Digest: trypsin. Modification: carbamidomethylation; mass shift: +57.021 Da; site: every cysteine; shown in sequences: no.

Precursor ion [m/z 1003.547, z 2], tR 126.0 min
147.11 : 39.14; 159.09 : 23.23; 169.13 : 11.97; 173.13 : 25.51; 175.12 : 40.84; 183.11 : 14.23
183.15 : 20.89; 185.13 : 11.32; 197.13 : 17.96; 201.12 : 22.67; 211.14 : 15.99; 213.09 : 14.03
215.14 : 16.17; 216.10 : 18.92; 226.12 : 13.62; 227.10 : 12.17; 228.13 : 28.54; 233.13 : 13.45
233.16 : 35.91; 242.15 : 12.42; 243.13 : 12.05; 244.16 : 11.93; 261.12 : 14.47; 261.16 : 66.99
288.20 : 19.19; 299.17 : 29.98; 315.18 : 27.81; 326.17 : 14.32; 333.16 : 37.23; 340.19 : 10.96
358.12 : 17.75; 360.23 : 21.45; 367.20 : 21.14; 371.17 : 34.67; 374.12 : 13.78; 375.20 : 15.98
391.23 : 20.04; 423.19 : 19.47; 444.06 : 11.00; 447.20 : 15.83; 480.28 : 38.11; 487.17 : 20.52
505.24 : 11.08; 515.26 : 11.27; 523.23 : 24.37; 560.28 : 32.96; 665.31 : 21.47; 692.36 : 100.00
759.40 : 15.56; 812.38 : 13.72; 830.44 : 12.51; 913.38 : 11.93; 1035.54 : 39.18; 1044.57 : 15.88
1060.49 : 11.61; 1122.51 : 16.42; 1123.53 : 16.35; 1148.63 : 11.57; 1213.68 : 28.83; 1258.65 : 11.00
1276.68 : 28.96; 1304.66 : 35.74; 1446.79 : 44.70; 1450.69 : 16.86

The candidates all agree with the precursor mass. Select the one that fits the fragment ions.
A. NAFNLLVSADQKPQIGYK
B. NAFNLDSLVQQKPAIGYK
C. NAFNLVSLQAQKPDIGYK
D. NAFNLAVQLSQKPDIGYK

D (NAFNLAVQLSQKPDIGYK).

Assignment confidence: high
Peaks accounted for:
147.11: y1
367.20: y3
480.28: y4
692.36: y6
1035.54: y9
1148.63: y10
1276.68: y11
1446.79: y13
333.16: b3
447.20: b4
560.28: b5
299.17: internal NLA
326.17: internal PDI
375.20: internal FNL